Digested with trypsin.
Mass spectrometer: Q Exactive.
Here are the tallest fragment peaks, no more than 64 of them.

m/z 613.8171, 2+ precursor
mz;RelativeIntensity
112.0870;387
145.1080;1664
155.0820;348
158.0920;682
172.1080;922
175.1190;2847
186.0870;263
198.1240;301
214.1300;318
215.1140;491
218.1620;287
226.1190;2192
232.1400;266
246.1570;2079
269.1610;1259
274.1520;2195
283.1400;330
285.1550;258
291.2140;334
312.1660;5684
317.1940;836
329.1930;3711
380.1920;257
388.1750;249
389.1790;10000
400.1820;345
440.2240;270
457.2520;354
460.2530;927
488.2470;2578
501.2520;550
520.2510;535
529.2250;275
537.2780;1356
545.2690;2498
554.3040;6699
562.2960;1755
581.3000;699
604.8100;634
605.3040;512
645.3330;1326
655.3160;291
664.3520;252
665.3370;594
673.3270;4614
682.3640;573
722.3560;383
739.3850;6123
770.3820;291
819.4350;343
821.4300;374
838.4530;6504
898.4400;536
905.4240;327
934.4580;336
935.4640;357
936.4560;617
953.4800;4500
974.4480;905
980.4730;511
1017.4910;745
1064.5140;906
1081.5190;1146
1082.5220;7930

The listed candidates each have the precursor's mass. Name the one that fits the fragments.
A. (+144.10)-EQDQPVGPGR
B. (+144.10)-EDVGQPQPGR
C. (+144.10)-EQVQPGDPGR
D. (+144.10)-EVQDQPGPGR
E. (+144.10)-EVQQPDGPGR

Answer: B
Matching the b and y ions to the spectrum gives 6 for A, 16 for B, 6 for C, 6 for D and 6 for E.

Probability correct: 99%
Peak identities:
| m/z | ion |
|---|---|
| 389.1790 | b2 |
| 554.3040 | y5 |
| 838.4530 | y8 |
| 739.3850 | y7 |
| 312.1660 | y3-NH3 |
| 673.3270 | b5 |
| 953.4800 | y9 |
| 329.1930 | y3 |
| 175.1190 | y1 |
| 488.2470 | b3 |
| 545.2690 | b4 |
| 274.1520 | b1 |
| 226.1190 | QP internal |
| 246.1570 | a1 |
| 145.1080 | tag ion |
| 537.2780 | y5-NH3 |
| 645.3330 | a5 |
| 460.2530 | a3 |
| 158.0920 | y1-NH3 |
| 604.8100 | precursor-H2O++ |
| 936.4560 | y9-NH3 |
| 665.3370 | y6-NH3 |
| 682.3640 | y6 |
| 898.4400 | b7 |
| 605.3040 | precursor-NH3++ |
| 215.1140 | y2-NH3 |
| 112.0870 | immonium R-NH3 |
| 722.3560 | y7-NH3 |
| 821.4300 | y8-NH3 |
| 935.4640 | y9-H2O |
| 457.2520 | y4 |
| 155.0820 | PG internal |
| 400.1820 | DVGQ internal |
| 283.1400 | GQP internal |
| 214.1300 | y2-H2O |
| 198.1240 | QP-CO internal |
| 770.3820 | b6 |
| 655.3160 | b5-H2O |
| 440.2240 | y4-NH3 |
| 232.1400 | y2 |
| 186.0870 | GQ internal |
| 285.1550 | VGQ internal |
| 380.1920 | PQPG internal |